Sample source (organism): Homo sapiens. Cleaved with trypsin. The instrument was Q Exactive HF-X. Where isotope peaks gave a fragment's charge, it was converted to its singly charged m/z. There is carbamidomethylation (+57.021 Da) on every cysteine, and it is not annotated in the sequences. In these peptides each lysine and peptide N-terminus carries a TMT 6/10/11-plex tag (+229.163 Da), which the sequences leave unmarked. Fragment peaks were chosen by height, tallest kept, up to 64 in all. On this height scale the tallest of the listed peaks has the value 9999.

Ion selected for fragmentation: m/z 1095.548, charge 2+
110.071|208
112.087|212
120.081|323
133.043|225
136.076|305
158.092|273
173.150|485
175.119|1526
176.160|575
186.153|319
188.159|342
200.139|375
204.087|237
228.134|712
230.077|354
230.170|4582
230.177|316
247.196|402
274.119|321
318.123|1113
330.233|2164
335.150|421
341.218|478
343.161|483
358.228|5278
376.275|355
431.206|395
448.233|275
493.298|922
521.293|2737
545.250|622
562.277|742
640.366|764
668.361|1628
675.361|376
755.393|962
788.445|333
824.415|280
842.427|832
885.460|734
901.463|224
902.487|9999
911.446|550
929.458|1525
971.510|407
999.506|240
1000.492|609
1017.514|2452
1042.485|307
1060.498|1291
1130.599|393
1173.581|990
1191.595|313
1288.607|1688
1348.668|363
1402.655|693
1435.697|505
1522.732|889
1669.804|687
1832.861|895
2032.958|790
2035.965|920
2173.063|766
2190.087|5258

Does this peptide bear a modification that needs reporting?
Yes. To be listed: deamidation on N9.

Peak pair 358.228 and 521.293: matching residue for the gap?
It works out to 163.065, which fits tyrosine (Y) (residue mass 163.063).

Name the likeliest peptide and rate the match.
QYFSSSMLN[Deamidated]NIINLCR
P(correct): 99%

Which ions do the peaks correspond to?
imm R-NH3 at 112.09, imm F at 120.08, imm C(cam) at 133.04, imm Y at 136.08, y1-NH3 at 158.09, y1 at 175.12, internal-NI-CO at 200.14, internal-NI at 228.13, internal-N[Deamidated]N at 230.08, intact tag at 230.17, y2-NH3 at 318.12, a1 at 330.23, y2 at 335.15, internal-NII at 341.22, internal-LN[Deamidated]N at 343.16, b1 at 358.23, y3-NH3 at 431.21, y3 at 448.23, a2 at 493.30, b2 at 521.29, y4-NH3 at 545.25, y4 at 562.28, a3 at 640.37, b3 at 668.36, y5 at 675.36, b4 at 755.39, y6 at 788.45, b5-H2O at 824.42, b5 at 842.43, y7-NH3 at 885.46, a6 at 901.46, y7 at 902.49, b6-H2O at 911.45, b6 at 929.46, y8-NH3 at 1000.49, y8 at 1017.51, b7-H2O at 1042.49, b7 at 1060.50, y9 at 1130.60, b8 at 1173.58, b9 at 1288.61, y11 at 1348.67, b10 at 1402.66, y12 at 1435.70, y13 at 1522.73, y14 at 1669.80, y15 at 1832.86, precursor at 2190.09

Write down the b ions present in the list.
b1, b2, b3, b4, b5, b6, b7, b8, b9 and b10.

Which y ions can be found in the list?
y1, y2, y3, y4, y5, y6, y7, y8, y9, y11, y12, y13, y14 and y15.